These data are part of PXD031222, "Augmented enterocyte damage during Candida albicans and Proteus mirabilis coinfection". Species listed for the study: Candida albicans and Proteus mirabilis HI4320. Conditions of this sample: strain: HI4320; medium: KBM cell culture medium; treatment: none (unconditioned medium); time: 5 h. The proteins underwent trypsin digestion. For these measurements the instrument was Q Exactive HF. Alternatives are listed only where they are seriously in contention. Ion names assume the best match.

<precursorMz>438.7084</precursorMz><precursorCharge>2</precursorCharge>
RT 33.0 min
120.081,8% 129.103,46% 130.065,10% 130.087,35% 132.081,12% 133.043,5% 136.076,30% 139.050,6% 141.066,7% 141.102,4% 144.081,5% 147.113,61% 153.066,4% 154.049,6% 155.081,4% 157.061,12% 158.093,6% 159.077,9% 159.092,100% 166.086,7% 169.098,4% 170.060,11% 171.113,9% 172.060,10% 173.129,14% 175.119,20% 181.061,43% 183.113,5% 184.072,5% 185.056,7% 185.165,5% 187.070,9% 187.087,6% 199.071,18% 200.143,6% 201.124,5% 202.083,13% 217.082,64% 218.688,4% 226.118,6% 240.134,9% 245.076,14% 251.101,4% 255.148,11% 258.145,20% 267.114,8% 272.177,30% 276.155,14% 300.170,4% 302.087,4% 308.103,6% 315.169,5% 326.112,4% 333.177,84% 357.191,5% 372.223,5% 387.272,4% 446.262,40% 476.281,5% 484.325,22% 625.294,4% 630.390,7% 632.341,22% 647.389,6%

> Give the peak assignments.
147.113 → y1 +K
276.155 → y2 +E
333.177 → y3 +G
446.262 → y4 +I
632.341 → y5 +W
245.076 → b2 +DE
129.103 → y1-H2O
130.087 → y1-NH3
258.145 → y2-H2O
315.169 → y3-H2O
217.082 → a2
159.077 → int GE-CO
171.113 → int IG
187.070 → int GE
272.177 → int WI-CO
300.170 → int WI
357.191 → int WIG
159.092 → imm(W)

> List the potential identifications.
1) DEWIGEK - 0.99